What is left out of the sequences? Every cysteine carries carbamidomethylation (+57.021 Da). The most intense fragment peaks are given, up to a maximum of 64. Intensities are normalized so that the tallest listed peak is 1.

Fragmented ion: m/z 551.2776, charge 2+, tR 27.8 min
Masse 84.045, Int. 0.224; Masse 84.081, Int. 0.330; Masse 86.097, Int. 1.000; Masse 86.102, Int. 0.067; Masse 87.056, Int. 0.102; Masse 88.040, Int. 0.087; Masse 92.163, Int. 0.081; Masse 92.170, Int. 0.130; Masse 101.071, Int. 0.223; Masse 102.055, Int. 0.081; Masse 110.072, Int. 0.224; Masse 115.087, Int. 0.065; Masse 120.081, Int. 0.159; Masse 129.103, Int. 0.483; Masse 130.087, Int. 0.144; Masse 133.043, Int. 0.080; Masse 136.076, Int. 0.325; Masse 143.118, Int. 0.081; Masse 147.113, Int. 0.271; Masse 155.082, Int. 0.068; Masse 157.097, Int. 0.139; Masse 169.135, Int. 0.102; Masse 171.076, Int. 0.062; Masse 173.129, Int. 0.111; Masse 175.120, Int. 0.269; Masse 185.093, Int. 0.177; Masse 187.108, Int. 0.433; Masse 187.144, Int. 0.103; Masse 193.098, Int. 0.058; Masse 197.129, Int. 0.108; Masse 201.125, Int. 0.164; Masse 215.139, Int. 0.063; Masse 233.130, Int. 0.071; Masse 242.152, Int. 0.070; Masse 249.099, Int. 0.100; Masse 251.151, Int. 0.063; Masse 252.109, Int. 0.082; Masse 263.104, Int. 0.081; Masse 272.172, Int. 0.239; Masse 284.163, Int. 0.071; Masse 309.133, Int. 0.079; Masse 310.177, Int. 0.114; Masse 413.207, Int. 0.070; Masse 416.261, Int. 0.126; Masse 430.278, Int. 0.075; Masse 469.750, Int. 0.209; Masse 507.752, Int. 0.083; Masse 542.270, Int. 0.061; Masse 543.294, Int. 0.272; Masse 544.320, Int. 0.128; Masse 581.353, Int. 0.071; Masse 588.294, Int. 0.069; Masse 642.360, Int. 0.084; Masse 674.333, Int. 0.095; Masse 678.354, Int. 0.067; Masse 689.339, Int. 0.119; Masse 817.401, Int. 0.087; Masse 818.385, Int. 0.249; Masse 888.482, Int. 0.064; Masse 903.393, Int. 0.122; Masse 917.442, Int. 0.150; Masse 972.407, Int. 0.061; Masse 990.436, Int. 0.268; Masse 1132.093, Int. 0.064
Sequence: SPVETCGVPR 0.99
Modified residues: only the fixed ones | Chemical formula: C45H76N14O16S | Calculated mass: 1100.5284 Da | Precursor mass error: +11.1 ppm | Protein: GRB2-associated-binding protein 1 (Gab1, Q9QYY0) | Protein's organism: Mus musculus | Precursor neutral mass: 1100.541 Da
Fragment annotation:
* 84.05 = imm(E-H2O)
* 102.06 = imm(E)
* 133.04 = imm(C(cam))
* 157.10 = a2
* 175.12 = y1
* 185.09 = b2
* 272.17 = y2
* 284.16 = b3
* 413.21 = b4
* 507.75 = y9^2
* 542.27 = prec-H2O^2
* 588.29 = y5
* 689.34 = y6
* 818.39 = y7
* 917.44 = y8

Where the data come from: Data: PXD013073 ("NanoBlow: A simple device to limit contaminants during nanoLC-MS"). Species of origin: Mus musculus. Sample details: material: brain tryptic digest; dose: 100 ng peptide injected. Protease used: trypsin. Measured on Q Exactive (HCD).